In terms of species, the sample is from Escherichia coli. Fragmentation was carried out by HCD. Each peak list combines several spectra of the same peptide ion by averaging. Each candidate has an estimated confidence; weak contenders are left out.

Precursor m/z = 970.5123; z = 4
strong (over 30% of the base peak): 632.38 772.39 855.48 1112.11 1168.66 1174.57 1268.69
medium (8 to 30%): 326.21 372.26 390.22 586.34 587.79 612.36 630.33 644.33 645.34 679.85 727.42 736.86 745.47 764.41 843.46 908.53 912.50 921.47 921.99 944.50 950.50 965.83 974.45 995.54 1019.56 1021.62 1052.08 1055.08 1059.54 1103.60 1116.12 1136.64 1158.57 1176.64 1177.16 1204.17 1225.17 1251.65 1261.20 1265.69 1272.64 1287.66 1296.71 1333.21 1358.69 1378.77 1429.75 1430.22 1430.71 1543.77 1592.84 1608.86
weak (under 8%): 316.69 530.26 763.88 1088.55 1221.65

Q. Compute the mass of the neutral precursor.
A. 3878.020 Da, from (m/z − 1.00728) × 4.

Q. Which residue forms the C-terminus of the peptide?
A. Lysine, K.

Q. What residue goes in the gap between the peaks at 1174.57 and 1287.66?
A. Observed 113.09, residue mass 113.08, matched to leucine or isoleucine (L/I).

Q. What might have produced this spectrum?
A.
* SISEQGKLTDDLANAINATLSKTELEDLYLPYKPK	very strong

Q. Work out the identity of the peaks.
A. {"y3": 372.26, "y5": 632.38, "y5(2+)": 316.69, "y6": 745.47, "y7": 908.53, "y8": 1021.62, "y9": 1136.64, "y10": 1265.69, "y11": 1378.77, "y13": 1608.86, "y15(2+)": 912.50, "y17(2+)": 1019.56, "y18(2+)": 1055.08, "y19(2+)": 1112.11, "y20(2+)": 1168.66, "y21(2+)": 1204.17, "y22(2+)": 1261.20, "y23(2+)": 1296.71, "b8": 843.46, "b10": 1059.54, "b11": 1174.57, "b11(2+)": 587.79, "b12": 1287.66, "b12(2+)": 644.33, "b13": 1358.69, "b13(2+)": 679.85, "b15": 1543.77, "b15(2+)": 772.39, "b18(2+)": 921.47, "y19-NH3(2+)": 1103.60, "b15-NH3(2+)": 763.88, "b18(2+) iso1": 921.99}

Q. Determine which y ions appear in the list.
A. y3, y5, y6, y7, y8, y9, y10, y11, y13, y15, y17, y18, y19, y20, y21, y22 and y23.